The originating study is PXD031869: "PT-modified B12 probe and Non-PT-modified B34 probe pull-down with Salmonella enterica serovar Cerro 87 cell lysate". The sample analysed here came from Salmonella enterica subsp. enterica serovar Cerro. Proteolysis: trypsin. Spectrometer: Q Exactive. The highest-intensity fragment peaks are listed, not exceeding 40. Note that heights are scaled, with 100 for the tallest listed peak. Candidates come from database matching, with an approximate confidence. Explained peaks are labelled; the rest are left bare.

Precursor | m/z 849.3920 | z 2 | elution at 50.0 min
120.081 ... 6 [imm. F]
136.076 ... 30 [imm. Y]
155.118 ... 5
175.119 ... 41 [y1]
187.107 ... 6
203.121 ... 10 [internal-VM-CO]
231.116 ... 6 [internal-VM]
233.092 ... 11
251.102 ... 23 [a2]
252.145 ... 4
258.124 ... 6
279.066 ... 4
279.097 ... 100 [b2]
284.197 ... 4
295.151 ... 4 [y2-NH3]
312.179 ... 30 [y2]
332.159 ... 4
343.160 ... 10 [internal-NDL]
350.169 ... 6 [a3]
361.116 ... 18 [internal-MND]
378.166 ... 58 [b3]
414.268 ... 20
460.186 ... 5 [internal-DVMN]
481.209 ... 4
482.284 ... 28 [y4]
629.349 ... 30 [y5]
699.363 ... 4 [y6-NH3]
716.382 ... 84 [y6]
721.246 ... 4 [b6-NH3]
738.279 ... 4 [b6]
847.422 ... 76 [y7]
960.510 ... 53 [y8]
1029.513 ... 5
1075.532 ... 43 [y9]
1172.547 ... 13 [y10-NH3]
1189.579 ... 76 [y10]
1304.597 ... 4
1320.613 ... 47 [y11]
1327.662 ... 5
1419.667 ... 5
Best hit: YDVMNDLMSFGIHR, probability 0.99
Error: -0.4 ppm | Matched intensity: 90% | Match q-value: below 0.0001 | Neutral mass: 1696.769 Da | Order not fixed by the main ion series: Y1-D2, G11-I12